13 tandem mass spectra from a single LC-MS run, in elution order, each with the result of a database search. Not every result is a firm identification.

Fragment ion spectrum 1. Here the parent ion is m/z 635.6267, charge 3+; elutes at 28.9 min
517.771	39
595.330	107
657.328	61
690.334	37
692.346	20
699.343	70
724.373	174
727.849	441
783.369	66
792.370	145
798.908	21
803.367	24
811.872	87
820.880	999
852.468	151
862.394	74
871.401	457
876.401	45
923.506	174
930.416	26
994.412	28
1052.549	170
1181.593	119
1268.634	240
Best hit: YTGEGESEEAKEGMFVK(+14.02) - 0.25 / YTGEGESEEAKE(+14.02)GMFVK - 0.20 / anything else - 0.55
Positional isomers that this scan does not fully resolve.
Identified fragments (first sequence):
- 517.771: y(9)-18^2+
- 595.330: y(5)
- 690.334: y(12)-18^2+
- 699.343: y(12)^2+
- 724.373: y(6)
- 727.849: y(13)^2+
- 783.369: y(14)-18^2+
- 792.370: y(14)^2+
- 811.872: y(15)-18^2+
- 820.880: y(15)^2+
- 852.468: y(7)
- 862.394: y(16)-18^2+
- 871.401: y(16)^2+
- 923.506: y(8)
- 1052.549: y(9)
- 1181.593: y(10)
- 1268.634: y(11)

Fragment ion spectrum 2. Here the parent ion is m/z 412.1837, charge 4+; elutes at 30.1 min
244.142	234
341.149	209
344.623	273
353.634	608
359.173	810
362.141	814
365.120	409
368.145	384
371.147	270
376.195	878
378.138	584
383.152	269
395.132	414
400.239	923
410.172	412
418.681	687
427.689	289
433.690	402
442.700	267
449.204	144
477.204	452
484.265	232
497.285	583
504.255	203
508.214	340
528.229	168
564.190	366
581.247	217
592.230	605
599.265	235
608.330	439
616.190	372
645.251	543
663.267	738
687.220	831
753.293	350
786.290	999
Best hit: TM(+15.99)EVDAVIGADGANSR, carrying an aluminium ion in place of three protons (+23.958 Da) at an undetermined site - 0.40 / anything else - 0.60
Identified fragments:
- 244.142: y(2)-18
- 359.173: y(3)-17
- 376.195: y(3)
- 378.138: b(3)
- 477.204: b(4)
- 504.255: y(5)
- 616.190: b(5)
- 687.220: b(6)
- 786.290: b(7)

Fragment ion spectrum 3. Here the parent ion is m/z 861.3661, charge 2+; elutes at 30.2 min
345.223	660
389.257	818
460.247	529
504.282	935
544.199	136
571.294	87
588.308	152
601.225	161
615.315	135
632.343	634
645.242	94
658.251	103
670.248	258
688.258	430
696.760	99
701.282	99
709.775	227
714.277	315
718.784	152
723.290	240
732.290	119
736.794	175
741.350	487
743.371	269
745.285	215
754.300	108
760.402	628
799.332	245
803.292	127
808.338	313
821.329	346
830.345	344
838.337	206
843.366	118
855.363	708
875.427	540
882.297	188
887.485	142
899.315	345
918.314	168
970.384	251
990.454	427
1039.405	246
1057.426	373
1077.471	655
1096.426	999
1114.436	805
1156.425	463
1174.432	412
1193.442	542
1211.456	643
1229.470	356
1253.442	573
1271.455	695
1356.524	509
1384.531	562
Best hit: GLAYDTSDDQQDITR and an aluminium ion in place of three protons (+23.958 Da), position not fixed by the fragments - 0.90
Identified fragments:
- 389.257: y(3)
- 504.282: y(4)
- 544.199: b(5)
- 615.315: y(5)-17
- 632.343: y(5)
- 645.242: b(6)
- 714.277: b(7)-18
- 732.290: b(7)
- 743.371: y(6)-17
- 760.402: y(6)
- 875.427: y(7)
- 990.454: y(8)
- 1077.471: y(9)

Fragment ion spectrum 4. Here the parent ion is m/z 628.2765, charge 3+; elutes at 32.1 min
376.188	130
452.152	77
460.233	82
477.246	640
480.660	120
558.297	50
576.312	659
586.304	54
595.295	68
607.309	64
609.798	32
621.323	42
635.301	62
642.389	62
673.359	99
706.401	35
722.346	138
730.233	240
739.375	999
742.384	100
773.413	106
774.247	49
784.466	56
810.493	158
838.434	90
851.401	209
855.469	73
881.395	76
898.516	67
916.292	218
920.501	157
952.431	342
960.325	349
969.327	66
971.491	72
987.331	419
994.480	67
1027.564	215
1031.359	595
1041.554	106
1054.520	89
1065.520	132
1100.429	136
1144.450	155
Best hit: SAEM(+15.99)VTDEGAIYVTSNR with an aluminium ion in place of three protons (+23.958 Da) (unlocalised) - 0.40 / anything else - 0.60
Identified fragments:
- 376.188: y(3)
- 477.246: y(4)
- 558.297: y(5)-18
- 576.312: y(5)
- 722.346: y(6)-17
- 739.375: y(6)
- 774.247: b(7)
- 960.325: b(9)
- 1031.359: b(10)
- 1144.450: b(11)

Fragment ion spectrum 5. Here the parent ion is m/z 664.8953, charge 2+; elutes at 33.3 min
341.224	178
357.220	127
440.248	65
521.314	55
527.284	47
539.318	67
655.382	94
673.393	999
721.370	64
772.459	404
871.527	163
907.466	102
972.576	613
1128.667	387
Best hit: SIGVTVVPITNTK - 0.90
Identified fragments:
- 440.248: b(5)-18
- 527.284: PITNT internal
- 539.318: b(6)-18
- 655.382: y(6)-18
- 673.393: y(6)
- 772.459: y(7)
- 871.527: y(8)
- 972.576: y(9)
- 1128.667: y(11)

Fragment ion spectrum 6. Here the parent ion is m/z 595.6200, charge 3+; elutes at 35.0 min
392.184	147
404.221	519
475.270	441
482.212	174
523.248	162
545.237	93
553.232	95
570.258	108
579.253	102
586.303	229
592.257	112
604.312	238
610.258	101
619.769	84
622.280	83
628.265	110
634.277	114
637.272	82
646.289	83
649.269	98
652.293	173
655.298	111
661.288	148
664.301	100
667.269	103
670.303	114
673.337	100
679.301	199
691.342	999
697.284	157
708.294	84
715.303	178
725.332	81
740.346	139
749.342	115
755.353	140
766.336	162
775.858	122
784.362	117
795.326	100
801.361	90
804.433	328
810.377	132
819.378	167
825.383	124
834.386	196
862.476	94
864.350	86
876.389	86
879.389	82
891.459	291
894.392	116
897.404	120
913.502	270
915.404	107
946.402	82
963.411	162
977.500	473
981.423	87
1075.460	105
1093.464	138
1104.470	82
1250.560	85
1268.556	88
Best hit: VSAGLAENQSLSEAWAK with an aluminium ion in place of three protons (+23.958 Da) (unlocalised) - 0.90
Identified fragments:
- 475.270: y(4)
- 586.303: y(5)-18
- 604.312: y(5)
- 634.277: b(7)-18
- 652.293: b(7)
- 670.303: y(12)-18^2+
- 673.337: y(6)-18
- 679.301: y(12)^2+
- 691.342: y(6)
- 755.353: y(14)-18^2+
- 766.336: b(8)
- 804.433: y(7)
- 834.386: y(16)-18^2+
- 876.389: b(9)-18
- 891.459: y(8)
- 894.392: b(9)
- 963.411: b(10)-18
- 981.423: b(10)
- 1268.556: y(11)-18

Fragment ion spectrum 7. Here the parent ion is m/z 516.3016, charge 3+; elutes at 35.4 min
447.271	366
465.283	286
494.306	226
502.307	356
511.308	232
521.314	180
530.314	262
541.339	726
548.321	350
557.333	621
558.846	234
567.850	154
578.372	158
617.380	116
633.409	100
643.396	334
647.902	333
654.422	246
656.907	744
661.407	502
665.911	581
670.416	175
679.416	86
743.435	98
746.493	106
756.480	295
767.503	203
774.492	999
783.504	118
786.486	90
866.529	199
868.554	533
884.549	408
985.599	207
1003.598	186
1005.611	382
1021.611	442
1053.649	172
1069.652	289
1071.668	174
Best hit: SEPVIH(+15.99)TLLPLSPK - 0.30 / SEPVIHTLLP(+15.99)LSPK - 0.20 / SEPVIHTLLPLSP(+15.99)K - 0.20 / anything else - 0.30
Positional isomers that this scan does not fully resolve.
Identified fragments (first sequence):
- 502.307: y(9)-18^2+
- 511.308: y(9)^2+
- 541.339: y(5)
- 558.846: y(10)-18^2+
- 567.850: y(10)^2+
- 617.380: y(11)^2+
- 654.422: y(6)
- 656.907: y(12)-18^2+
- 665.911: y(12)^2+
- 767.503: y(7)
- 868.554: y(8)
- 1003.598: y(9)-18
- 1021.611: y(9)

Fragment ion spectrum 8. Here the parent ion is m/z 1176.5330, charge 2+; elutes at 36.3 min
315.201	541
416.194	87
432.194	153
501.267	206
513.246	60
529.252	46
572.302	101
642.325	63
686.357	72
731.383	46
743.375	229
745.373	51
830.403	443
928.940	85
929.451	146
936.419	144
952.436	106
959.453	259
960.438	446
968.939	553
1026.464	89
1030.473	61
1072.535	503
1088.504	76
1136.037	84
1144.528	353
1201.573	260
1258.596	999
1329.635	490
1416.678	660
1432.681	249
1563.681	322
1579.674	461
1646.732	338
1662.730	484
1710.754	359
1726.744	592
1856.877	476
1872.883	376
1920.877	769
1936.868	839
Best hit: M(+15.99)GINPIMM(+31.99)SAGELESGNAGEPAK - 0.45 / MGINPIM(+15.99)M(+31.99)SAGELESGNAGEPAK - 0.20 / MGINP(+15.99)IMM(+31.99)SAGELESGNAGEPAK - 0.15 / M(+15.99)GINPIM(+31.99)MSAGELESGNAGEPAK - 0.05
Positional isomers that this scan does not fully resolve.
Identified fragments (first sequence):
- 315.201: y(3)
- 432.194: b(4)
- 501.267: y(5)
- 529.252: b(5)
- 572.302: y(6)
- 642.325: b(6)
- 686.357: y(7)
- 743.375: y(8)
- 830.403: y(9)
- 936.419: b(8)
- 952.436: y(19)-17^2+
- 959.453: y(10)
- 1030.473: b(10)-64
- 1072.535: y(11)
- 1201.573: y(12)
- 1258.596: y(13)
- 1329.635: y(14)
- 1416.678: y(15)
- 1579.674: y(16)
- 1710.754: y(17)
- 1920.877: y(19)

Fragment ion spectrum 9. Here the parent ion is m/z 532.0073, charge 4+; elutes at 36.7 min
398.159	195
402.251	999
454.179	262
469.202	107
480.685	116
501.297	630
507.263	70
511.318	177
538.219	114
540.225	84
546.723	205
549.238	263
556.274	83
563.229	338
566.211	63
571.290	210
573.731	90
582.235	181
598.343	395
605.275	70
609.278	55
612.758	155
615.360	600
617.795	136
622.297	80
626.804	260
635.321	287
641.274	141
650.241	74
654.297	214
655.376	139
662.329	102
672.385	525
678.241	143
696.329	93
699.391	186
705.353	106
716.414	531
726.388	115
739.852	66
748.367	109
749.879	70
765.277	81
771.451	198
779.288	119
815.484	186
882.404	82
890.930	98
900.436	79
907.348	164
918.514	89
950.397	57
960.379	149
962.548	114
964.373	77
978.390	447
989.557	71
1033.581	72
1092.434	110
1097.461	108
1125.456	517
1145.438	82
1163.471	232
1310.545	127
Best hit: ANPNADASAQQAFVTNVINR and an aluminium ion in place of three protons (+23.958 Da), position not fixed by the fragments - 0.40 / anything else - 0.60
Identified fragments:
- 402.251: y(3)
- 598.343: y(5)-17
- 615.360: y(5)
- 678.241: b(7)
- 699.391: y(6)-17
- 716.414: y(6)
- 765.277: b(8)
- 815.484: y(7)
- 962.548: y(8)
- 964.373: b(10)
- 1033.581: y(9)
- 1092.434: b(11)
- 1163.471: b(12)
- 1310.545: b(13)

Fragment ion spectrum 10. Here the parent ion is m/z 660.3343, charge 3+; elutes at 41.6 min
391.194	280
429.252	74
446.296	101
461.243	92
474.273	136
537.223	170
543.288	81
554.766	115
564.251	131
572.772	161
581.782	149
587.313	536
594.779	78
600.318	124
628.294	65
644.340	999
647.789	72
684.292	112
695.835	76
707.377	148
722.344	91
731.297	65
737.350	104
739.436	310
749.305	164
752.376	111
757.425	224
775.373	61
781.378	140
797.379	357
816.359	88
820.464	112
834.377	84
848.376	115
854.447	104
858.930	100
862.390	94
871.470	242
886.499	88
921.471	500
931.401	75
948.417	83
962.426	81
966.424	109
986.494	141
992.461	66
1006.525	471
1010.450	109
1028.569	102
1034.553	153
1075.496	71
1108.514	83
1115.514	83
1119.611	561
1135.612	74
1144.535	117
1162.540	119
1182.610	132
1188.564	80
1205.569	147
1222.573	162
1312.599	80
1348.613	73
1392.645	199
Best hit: IFNVLGEPVDNLGPVDTR and an aluminium ion in place of three protons (+23.958 Da), position not fixed by the fragments - 0.90
Identified fragments:
- 391.194: y(3)
- 474.273: b(4)
- 543.288: y(10)^2+
- 587.313: y(5)
- 644.340: y(6)
- 757.425: y(7)
- 797.379: b(7)
- 854.447: y(8)-17
- 871.470: y(8)
- 986.494: y(9)
- 1108.514: b(10)
- 1182.610: y(11)
- 1222.573: b(11)
- 1392.645: y(13)

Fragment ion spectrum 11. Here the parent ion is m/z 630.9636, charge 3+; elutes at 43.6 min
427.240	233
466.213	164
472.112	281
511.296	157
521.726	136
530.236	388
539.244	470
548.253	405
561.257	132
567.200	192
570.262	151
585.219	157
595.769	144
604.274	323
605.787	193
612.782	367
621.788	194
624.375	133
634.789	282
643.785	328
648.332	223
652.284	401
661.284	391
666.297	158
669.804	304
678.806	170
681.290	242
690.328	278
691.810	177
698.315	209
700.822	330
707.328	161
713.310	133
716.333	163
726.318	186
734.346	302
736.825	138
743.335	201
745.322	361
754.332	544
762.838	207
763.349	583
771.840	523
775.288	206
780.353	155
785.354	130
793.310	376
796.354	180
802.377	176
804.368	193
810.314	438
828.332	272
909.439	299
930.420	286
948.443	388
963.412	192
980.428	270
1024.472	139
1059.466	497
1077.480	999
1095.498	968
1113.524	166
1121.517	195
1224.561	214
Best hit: EITFNFPTIDKLDGQE with an aluminium ion in place of three protons (+23.958 Da) (unlocalised) - 0.40 / anything else - 0.60
Identified fragments:
- 521.726: y(9)^2+
- 561.257: y(10)-18^2+
- 567.200: y(5)-18
- 570.262: y(10)^2+
- 585.219: y(5)
- 634.789: y(11)-18^2+
- 643.785: y(11)^2+
- 691.810: y(12)-18^2+
- 700.822: y(12)^2+
- 713.310: y(6)
- 734.346: b(6)-18
- 810.314: y(7)-18
- 828.332: y(7)
- 1024.472: y(9)-18
- 1121.517: y(10)-18

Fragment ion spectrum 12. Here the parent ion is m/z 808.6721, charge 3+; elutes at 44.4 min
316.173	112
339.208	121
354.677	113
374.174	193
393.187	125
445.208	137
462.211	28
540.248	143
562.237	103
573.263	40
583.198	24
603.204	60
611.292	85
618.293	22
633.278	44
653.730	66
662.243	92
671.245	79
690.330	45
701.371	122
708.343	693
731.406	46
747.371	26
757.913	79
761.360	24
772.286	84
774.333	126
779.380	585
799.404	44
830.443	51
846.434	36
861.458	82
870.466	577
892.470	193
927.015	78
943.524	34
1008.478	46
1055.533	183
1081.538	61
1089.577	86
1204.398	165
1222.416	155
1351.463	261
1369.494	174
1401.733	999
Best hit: QYNLDNMM(+15.99)DGFYIAPAFMDK with an aluminium ion in place of three protons (+23.958 Da) (unlocalised) - 0.25 / QYNLDNM(+15.99)MDGFYIAPAFMDK with an aluminium ion in place of three protons (+23.958 Da) (unlocalised) - 0.15 / anything else - 0.60
Positional isomers that this scan does not fully resolve.
Identified fragments (first sequence):
- 354.677: y(6)^2+
- 393.187: y(3)
- 540.248: y(4)
- 562.237: PAFMD internal
- 611.292: y(5)
- 690.330: y(6)-18
- 708.343: y(6)
- 761.360: y(7)-18
- 772.286: b(6)
- 779.380: y(7)
- 892.470: y(8)
- 1055.533: y(9)
- 1204.398: b(10)-18
- 1222.416: b(10)
- 1351.463: b(11)-18
- 1369.494: b(11)

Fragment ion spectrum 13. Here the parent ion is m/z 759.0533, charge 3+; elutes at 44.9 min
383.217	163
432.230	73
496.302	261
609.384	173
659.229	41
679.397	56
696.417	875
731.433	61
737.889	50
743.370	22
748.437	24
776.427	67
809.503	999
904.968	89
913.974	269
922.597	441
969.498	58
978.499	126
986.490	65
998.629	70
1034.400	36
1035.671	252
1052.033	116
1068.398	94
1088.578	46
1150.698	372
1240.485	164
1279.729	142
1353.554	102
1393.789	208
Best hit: TAFEGW(+31.99)GTNEDLIISILAHR - 0.85 / anything else - 0.15
Identified fragments:
- 383.217: y(3)
- 496.302: y(4)
- 609.384: y(5)
- 679.397: y(6)-17
- 696.417: y(6)
- 776.427: y(14)^2+
- 809.503: y(7)
- 904.968: y(16)-18^2+
- 913.974: y(16)^2+
- 922.597: y(8)
- 969.498: y(17)-18^2+
- 978.499: y(17)^2+
- 1035.671: y(9)
- 1052.033: y(18)^2+
- 1150.698: y(10)
- 1240.485: b(11)
- 1279.729: y(11)
- 1353.554: b(12)
- 1393.789: y(12)

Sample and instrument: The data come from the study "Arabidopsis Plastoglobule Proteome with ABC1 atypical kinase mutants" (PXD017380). The material is from Arabidopsis thaliana. Sample details: strain: Col-0; time: 2.5 weeks growth; medium: soil, 16 hour photoperiod. The enzyme used for digestion was trypsin. Analysis was carried out on Q Exactive.